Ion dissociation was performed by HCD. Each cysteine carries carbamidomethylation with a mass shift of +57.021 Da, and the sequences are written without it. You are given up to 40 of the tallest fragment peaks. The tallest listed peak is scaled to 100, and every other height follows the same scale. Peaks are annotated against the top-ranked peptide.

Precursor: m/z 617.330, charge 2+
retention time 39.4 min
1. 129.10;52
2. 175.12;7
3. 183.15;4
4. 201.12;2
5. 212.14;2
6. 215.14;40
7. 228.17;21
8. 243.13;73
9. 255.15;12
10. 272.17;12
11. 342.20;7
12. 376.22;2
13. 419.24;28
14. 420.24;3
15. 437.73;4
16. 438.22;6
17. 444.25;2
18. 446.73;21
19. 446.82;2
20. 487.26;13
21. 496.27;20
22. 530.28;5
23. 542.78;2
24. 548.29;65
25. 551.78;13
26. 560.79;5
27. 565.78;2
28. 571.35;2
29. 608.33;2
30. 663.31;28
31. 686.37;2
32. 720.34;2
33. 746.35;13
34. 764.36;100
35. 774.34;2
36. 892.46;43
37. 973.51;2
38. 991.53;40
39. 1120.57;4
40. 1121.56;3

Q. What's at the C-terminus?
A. R (arginine).

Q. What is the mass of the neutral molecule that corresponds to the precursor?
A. 1232.645 Da = 2 × (m/z − 1.00728).

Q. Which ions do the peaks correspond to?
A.
  175.12 y1 +R
  272.17 y2 +P
  419.24 y3 +F
  548.29 y4 +E
  663.31 y5 +D
  764.36 y6 +T
  892.46 y7 +K
  446.73 y7++
  991.53 y8 +V
  496.27 y8++
  1120.57 y9 +E
  560.79 y9++
  243.13 b2 +IE
  342.20 b3 +V
  571.35 b5 +KT
  686.37 b6 +D
  530.28 b9++ +EFP
  255.15 y2-NH3
  746.35 y6-H2O
  437.73 y7-H2O++
  438.22 y7-NH3++
  973.51 y8-H2O
  487.26 y8-H2O++
  551.78 y9-H2O++
  215.14 a2
  608.33 precursor-H2O++
  228.17 int VK
  444.25 int VKTD

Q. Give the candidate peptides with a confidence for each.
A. {"IEVKTDEFPR": "99%"}

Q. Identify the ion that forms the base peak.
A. m/z 764.36 is due to y6, that is, the last 6 residues (TDEFPR), charge 1+.

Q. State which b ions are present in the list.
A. b2, b3, b5, b6 and b9.